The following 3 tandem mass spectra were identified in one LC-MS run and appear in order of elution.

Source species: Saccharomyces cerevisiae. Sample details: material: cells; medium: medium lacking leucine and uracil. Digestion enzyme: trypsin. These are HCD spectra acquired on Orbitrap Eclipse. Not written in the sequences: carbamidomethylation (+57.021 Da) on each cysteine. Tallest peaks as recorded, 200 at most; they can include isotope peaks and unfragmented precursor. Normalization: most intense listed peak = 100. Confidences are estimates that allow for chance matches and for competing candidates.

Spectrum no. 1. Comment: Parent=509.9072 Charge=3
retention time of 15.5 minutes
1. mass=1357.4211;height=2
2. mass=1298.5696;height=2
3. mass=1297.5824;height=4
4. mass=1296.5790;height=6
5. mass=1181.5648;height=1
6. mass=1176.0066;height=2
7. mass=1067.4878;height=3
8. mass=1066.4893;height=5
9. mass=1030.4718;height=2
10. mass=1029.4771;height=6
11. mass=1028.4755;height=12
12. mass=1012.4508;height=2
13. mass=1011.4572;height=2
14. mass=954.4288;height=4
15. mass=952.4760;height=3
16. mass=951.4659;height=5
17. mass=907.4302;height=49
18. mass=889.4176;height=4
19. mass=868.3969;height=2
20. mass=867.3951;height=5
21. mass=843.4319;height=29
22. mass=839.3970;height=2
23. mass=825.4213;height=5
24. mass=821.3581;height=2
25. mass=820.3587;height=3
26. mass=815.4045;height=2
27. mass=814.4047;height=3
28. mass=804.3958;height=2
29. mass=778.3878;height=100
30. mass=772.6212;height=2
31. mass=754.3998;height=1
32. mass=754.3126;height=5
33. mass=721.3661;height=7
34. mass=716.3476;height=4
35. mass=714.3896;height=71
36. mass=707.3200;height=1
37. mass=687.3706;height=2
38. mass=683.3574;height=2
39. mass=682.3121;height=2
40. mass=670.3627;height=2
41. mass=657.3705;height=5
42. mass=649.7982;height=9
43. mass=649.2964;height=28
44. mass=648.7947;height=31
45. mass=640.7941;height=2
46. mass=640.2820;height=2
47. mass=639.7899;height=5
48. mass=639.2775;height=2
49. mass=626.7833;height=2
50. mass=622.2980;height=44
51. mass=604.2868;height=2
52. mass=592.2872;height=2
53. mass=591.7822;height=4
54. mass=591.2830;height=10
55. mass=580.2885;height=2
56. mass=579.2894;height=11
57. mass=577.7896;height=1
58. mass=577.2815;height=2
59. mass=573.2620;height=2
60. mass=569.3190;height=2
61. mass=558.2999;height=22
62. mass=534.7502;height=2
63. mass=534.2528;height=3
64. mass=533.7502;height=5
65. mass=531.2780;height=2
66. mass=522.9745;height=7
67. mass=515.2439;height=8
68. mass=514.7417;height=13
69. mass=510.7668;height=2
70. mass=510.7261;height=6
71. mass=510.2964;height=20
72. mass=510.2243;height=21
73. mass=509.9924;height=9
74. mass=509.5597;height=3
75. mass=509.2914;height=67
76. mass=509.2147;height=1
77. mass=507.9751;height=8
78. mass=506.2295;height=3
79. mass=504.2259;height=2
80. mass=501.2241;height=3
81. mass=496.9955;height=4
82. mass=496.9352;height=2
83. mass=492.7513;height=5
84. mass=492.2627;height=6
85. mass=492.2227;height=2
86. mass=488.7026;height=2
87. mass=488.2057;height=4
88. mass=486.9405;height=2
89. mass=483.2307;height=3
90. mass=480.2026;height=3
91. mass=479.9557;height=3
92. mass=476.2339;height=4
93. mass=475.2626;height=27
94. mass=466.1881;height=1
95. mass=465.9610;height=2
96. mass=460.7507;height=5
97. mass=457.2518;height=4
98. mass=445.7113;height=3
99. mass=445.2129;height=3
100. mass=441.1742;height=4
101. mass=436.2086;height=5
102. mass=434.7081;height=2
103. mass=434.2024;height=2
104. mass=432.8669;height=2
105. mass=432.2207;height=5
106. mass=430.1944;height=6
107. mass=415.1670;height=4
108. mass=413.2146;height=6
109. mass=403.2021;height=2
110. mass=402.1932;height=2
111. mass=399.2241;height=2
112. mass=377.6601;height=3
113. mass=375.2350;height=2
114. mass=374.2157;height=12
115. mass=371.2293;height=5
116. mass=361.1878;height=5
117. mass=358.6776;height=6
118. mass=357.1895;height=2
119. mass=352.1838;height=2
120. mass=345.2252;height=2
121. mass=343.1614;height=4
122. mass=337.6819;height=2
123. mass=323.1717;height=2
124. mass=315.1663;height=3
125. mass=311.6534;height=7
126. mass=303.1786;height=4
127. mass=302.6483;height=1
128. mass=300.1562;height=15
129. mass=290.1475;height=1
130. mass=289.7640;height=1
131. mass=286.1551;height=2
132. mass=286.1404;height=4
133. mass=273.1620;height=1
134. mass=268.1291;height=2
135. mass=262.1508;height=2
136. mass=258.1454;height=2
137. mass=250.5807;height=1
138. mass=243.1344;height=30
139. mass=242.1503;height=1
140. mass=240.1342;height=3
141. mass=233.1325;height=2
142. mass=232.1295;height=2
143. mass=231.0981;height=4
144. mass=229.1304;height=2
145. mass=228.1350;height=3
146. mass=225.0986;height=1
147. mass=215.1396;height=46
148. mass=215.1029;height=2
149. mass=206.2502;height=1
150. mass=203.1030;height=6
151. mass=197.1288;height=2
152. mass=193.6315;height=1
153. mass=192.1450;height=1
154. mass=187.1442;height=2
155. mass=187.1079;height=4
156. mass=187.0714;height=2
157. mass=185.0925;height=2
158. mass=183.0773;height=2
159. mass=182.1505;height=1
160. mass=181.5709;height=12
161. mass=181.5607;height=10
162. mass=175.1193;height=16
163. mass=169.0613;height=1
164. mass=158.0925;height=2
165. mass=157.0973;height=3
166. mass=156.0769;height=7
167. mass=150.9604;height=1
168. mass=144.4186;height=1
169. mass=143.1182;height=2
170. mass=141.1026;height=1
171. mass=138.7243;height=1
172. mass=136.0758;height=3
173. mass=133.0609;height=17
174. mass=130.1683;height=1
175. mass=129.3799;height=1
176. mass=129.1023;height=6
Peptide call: TEDHRDISGK(ac)DVN
Posterior probability: 90%
Other candidates: n/a
Elemental formula: C61H98N20O26
Error: +2.4 ppm
Explained intensity: 15%
Protein: Ubiquitin carboxyl-terminal hydrolase 1 (UBP1, P25037)
Protein positions: 797-809
Precursor neutral mass: 1526.700 Da
Assigned peaks:
133.0609 y1
143.1182 immonium K(ac)
203.1030 a2
215.1029 y2-NH3
231.0981 b2
232.1295 y2
377.6601 b6^2
434.2024 b7^2
434.7081 b7^2+i
436.2086 y8-H2O^2
445.2129 y8^2
445.7113 y8^2+i
504.2259 prec-NH3^3
506.2295 b9^2
591.2830 b10^2
591.7822 b10^2+i
592.2872 b10^2+2i
639.7899 b11-H2O^2
640.2820 b11-NH3^2
648.7947 b11^2
649.2964 b11^2+i
649.7982 b11^2+2i
754.3126 b6
839.3970 a7
867.3951 b7
868.3969 b7+i
954.4288 b8
1011.4572 b9
1181.5648 b10
1296.5790 b11
1297.5824 b11+i
Likely interfering peptide: IEGVM(ox)TAQR, charge 2, m/z 510.76; its peaks: y1 175.1193, b2 243.1344, b3 300.1562, y2 303.1786, y3 374.2157, b4 399.2241, y4 475.2626, y5 622.2980, y6 721.3661, y7 778.3878, y8 907.4302

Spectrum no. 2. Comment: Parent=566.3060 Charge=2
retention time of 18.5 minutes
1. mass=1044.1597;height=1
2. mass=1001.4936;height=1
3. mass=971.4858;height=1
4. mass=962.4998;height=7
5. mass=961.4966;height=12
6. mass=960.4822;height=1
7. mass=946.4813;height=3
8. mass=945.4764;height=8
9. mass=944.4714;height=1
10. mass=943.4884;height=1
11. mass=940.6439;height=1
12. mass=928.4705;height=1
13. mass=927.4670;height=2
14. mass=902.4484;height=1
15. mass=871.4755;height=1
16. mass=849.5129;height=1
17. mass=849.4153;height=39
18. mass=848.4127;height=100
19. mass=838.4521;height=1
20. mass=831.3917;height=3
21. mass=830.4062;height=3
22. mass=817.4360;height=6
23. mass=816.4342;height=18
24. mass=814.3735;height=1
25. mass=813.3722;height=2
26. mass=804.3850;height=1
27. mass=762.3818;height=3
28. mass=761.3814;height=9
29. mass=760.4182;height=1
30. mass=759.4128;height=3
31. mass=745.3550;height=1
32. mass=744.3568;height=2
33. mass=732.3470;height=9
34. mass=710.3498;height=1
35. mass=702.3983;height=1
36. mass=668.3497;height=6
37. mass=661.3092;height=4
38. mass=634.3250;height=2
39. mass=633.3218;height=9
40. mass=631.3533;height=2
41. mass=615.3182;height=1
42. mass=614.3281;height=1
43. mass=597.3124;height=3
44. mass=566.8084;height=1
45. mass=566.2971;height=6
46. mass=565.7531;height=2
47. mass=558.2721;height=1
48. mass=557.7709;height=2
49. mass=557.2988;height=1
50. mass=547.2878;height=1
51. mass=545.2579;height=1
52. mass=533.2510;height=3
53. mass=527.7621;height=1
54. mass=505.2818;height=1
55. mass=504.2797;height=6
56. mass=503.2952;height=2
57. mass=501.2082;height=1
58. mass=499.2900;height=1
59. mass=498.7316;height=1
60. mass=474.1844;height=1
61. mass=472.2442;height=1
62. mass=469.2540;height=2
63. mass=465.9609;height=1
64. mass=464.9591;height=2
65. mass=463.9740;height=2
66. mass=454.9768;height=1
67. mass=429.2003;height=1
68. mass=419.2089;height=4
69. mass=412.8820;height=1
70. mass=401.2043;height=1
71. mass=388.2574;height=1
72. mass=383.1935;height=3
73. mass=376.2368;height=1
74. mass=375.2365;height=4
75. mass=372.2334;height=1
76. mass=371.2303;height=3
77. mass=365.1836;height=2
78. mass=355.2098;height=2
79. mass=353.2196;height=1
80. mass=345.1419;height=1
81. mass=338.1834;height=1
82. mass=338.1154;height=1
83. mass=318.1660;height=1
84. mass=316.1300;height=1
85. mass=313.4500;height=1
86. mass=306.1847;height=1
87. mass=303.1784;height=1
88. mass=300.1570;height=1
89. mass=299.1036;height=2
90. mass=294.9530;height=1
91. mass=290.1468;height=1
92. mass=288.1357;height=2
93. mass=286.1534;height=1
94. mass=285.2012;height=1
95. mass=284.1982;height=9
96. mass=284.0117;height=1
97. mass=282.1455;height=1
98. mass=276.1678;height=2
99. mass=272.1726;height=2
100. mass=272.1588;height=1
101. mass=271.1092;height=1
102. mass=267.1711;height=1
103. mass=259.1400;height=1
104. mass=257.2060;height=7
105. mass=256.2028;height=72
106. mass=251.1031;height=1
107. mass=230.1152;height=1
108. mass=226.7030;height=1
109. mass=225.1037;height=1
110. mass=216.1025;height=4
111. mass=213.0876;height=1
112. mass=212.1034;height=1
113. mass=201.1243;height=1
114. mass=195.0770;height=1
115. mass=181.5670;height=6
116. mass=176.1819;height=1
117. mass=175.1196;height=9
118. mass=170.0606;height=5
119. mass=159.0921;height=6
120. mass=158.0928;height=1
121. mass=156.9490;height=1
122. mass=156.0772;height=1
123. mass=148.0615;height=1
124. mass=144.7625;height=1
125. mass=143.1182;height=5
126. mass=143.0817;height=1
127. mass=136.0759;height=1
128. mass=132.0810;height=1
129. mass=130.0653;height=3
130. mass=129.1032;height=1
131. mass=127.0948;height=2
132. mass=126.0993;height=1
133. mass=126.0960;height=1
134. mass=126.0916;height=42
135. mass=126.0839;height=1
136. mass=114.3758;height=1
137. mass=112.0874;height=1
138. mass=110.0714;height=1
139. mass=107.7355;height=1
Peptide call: K(ac)ISQEEVTR
Posterior probability: 99%
Other candidates: n/a
Elemental formula: C47H82N14O18
Error: +3.8 ppm
Explained intensity: 67%
Protein: tRNA pseudouridine(38/39) synthase (DEG1, P31115)
Protein positions: 66-74
Precursor neutral mass: 1130.597 Da
Assigned peaks:
112.0874 immonium R-NH3
126.0916 immonium K(ac)-NH3
127.0948 immonium K(ac)-NH3+i
143.1182 a1
158.0928 y1-NH3
175.1196 y1
201.1243 int IS
256.2028 a2
257.2060 a2+i
259.1400 y2-NH3
267.1711 b2-NH3
276.1678 y2
284.1982 b2
285.2012 b2+i
345.1419 int SQE
353.2196 b3-H2O
371.2303 b3
372.2334 b3+i
375.2365 y3
376.2368 y3+i
472.2442 y8-H2O^2
474.1844 int SQEE
499.2900 b4
504.2797 y4
505.2818 y4+i
557.2988 prec-H2O^2
615.3182 y5-H2O
633.3218 y5
634.3250 y5+i
744.3568 y6-NH3
745.3550 y6-NH3+i
761.3814 y6
762.3818 y6+i
830.4062 y7-H2O
831.3917 y7-NH3
848.4127 y7
849.4153 y7+i
943.4884 y8-H2O
944.4714 y8-NH3
961.4966 y8
962.4998 y8+i
Likely interfering peptide: WEGGAQTVQR, charge 2, m/z 566.28; its peaks: y2 303.1784, b2 316.1300, b5 501.2082, y4 503.2952, y5 631.3533, y7 759.4128, y8 816.4342, y9 945.4764

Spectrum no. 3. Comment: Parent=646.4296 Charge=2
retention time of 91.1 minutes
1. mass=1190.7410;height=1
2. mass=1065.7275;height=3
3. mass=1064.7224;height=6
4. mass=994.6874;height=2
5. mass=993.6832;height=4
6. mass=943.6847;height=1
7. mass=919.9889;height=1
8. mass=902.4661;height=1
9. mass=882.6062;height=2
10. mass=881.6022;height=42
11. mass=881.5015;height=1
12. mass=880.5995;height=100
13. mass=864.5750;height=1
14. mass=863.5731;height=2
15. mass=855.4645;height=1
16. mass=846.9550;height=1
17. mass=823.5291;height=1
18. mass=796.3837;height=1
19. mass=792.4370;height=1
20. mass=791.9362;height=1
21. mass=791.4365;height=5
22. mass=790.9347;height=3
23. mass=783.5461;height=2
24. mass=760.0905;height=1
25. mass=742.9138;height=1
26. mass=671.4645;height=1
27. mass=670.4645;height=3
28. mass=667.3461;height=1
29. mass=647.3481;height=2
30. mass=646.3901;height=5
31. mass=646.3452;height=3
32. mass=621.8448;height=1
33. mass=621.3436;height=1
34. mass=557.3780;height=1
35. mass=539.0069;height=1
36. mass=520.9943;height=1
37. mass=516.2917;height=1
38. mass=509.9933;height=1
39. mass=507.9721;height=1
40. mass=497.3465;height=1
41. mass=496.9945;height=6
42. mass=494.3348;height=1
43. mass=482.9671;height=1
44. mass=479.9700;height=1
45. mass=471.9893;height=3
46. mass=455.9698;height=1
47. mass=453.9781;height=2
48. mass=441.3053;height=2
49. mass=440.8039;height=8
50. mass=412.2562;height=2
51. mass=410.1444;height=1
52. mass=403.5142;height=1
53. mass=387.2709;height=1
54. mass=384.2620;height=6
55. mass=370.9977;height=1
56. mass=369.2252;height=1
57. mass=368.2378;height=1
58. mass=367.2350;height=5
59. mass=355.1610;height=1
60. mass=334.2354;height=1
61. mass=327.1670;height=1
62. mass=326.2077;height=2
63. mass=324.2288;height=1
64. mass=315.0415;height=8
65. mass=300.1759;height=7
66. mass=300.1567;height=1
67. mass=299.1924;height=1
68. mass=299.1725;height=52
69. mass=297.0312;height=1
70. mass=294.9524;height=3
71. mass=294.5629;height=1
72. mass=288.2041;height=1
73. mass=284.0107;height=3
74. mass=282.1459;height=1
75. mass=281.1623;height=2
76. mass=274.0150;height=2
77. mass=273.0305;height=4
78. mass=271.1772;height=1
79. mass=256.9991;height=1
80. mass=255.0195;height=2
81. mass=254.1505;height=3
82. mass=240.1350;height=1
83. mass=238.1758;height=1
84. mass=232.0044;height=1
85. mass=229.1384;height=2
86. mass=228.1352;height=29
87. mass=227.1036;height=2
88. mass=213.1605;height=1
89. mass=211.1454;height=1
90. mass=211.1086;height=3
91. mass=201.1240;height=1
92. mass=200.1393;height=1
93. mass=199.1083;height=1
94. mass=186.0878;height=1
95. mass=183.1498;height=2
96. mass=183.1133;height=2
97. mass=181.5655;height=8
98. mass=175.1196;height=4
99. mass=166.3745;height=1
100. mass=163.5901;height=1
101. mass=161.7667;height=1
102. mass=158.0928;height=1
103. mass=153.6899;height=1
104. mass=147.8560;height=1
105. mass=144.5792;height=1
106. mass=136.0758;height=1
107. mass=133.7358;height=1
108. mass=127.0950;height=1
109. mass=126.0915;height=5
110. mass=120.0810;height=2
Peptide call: LNAIPLLK(ac)VLR
Posterior probability: 99%
Other candidates: n/a
Elemental formula: C61H110N16O14
Error: +4.6 ppm
Explained intensity: 73%
Protein: Mediator of RNA polymerase II transcription subunit 5 (NUT1, P53114)
Protein positions: 814-824
Precursor neutral mass: 1290.845 Da
Assigned peaks:
126.0915 immonium K(ac)-NH3
127.0950 immonium K(ac)-NH3+i
158.0928 y1-NH3
175.1196 y1
183.1498 int IP-CO
186.0878 int NA
200.1393 a2
211.1086 b2-NH3
211.1454 int IP
213.1605 int VL
228.1352 b2
229.1384 b2+i
271.1772 a3
281.1623 b3-H2O
282.1459 b3-NH3
288.2041 y2
299.1725 b3
300.1759 b3+i
324.2288 int IPL
384.2620 a4
387.2709 y3
412.2562 b4
440.8039 y7^2
441.3053 y7^2+i
494.3348 int PLLK(ac)
497.3465 y8^2
557.3780 y4
670.4645 y5
671.4645 y5+i
783.5461 y6
863.5731 y7-NH3
864.5750 y7-NH3+i
880.5995 y7
881.6022 y7+i
882.6062 y7+2i
993.6832 y8
994.6874 y8+i
1064.7224 y9
1065.7275 y9+i